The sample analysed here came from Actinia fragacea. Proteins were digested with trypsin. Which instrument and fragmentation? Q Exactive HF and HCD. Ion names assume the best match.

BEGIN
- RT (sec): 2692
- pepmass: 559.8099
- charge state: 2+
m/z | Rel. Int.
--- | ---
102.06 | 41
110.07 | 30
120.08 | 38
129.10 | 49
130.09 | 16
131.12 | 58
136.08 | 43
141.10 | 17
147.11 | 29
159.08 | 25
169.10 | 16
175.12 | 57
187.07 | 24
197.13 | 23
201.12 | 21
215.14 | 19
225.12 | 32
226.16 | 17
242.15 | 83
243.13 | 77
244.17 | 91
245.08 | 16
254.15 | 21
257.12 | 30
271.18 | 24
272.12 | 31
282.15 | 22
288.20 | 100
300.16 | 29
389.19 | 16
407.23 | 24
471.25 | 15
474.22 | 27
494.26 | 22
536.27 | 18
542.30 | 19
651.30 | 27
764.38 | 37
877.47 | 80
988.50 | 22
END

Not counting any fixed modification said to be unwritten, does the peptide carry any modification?
No reportable modification.

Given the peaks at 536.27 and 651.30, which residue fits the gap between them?
Spacing 115.03 -> aspartate (D), residue mass 115.03.

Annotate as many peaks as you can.
m/z 147.11: y(1)+
m/z 244.17: y(2)+
m/z 407.23: y(3)+
m/z 536.27: y(4)+
m/z 651.30: y(5)+
m/z 764.38: y(6)+
m/z 877.47: y(7)+
m/z 242.15: b(2)+
m/z 129.10: y(1)-H2O+
m/z 130.09: y(1)-NH3+
m/z 226.16: y(2)-H2O+
m/z 988.50: y(8)-NH3+
m/z 494.26: y(8)-H2O++
m/z 225.12: b(2)-NH3+
m/z 471.25: internal LLDE
m/z 102.06: imm E
m/z 136.08: imm Y

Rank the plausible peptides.
IQLLDEYPK
How sure: almost certain

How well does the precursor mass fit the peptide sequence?
The theoretical m/z is 559.8082, which gives an error of +3.0 ppm.